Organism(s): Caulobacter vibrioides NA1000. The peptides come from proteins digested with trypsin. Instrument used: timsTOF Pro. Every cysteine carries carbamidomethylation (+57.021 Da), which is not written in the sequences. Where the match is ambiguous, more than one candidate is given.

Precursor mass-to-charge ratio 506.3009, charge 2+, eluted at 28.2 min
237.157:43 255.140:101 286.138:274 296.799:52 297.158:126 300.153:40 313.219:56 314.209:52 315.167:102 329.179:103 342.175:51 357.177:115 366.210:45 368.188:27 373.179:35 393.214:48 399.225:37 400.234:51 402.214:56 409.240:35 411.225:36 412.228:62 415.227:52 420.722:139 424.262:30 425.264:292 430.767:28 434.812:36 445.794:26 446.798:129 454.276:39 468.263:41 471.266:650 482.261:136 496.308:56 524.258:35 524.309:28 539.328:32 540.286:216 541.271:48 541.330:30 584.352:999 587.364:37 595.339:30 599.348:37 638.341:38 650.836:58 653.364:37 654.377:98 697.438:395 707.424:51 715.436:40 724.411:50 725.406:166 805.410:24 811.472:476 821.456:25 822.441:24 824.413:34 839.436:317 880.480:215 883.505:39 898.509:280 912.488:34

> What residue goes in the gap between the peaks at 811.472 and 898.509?
gap=87.037; residue=serine (S); residue mass=87.032

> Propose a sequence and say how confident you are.
LSNLLAQPR
Certainty: 0.99

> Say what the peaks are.
y5 = 584.352; y4 = 471.266; y7 = 811.472; y6 = 697.438; y8 = 898.509; b3-H2O = 297.158; b3 = 315.167; y2-NH3 = 255.140; y3 = 400.234; b4-NH3 = 411.225; b5 = 541.330; b6-NH3 = 595.339; b5-NH3 = 524.309
Probably mixed in: GLDALDLHR (2+, m/z 505.27): b3 = 286.138; b4 = 357.177; y3 = 425.264; y4 = 540.286; y6 = 724.411; y7 = 839.436